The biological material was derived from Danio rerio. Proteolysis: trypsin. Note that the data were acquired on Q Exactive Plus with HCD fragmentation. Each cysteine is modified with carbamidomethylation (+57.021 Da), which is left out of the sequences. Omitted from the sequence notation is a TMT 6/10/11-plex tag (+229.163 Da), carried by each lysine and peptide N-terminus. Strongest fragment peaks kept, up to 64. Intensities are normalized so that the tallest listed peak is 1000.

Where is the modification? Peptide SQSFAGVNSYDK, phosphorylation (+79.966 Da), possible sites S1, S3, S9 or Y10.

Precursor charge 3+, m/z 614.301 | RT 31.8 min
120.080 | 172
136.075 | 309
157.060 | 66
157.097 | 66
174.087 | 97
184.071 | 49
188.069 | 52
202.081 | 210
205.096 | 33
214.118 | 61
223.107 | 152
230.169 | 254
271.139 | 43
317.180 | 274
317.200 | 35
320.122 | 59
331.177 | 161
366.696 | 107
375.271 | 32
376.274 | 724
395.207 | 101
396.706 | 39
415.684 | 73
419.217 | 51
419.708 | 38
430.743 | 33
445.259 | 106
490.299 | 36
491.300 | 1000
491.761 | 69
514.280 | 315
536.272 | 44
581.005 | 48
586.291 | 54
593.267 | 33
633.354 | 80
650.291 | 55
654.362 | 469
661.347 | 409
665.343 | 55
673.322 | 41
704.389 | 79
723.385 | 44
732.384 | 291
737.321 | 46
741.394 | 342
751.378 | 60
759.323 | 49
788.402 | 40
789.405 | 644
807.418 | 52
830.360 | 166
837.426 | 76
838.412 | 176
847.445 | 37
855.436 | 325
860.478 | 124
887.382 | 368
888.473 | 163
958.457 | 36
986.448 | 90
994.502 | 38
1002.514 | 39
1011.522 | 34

The modification lies on S3, hence SQS[+79.9663]FAGVNSYDK. b1 at 317.200 and b2 at 445.259 can be matched with the modification on S3, but not with it on S1. For y4 at 741.394, y5 at 855.436 and b6 at 887.382, S3 gives a match and placement on S9 gives none. S3, not Y10, is consistent with y3 at 654.362, y4 at 741.394 and b6 at 887.382.

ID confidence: near certain
Matched peaks: 376.274 is y1, 491.300 is y2, 654.362 is y3, 741.394 is y4, 855.436 is y5, 1011.522 is y7, 317.200 is b1, 445.259 is b2, 759.323 is b4, 830.360 is b5, 887.382 is b6, 986.448 is b7, 723.385 is y4-H2O, 837.426 is y5-H2O, 838.412 is y5-NH3, 419.217 is y5-H2O 2+, 419.708 is y5-NH3 2+, 994.502 is y7-NH3, 514.280 is b3-H3PO4, 661.347 is b4-H3PO4, 732.384 is b5-H3PO4, 789.405 is b6-H3PO4, 888.473 is b7-H3PO4, 1002.514 is b8-H3PO4, 958.457 is a7, 157.097 is internal GV, 174.087 is internal NS-CO, 184.071 is internal NS-H2O, 202.081 is internal NS, 214.118 is internal VN, 271.139 is internal GVN, 120.080 is imm(F), 136.075 is imm(Y), 230.169 is cleaved tag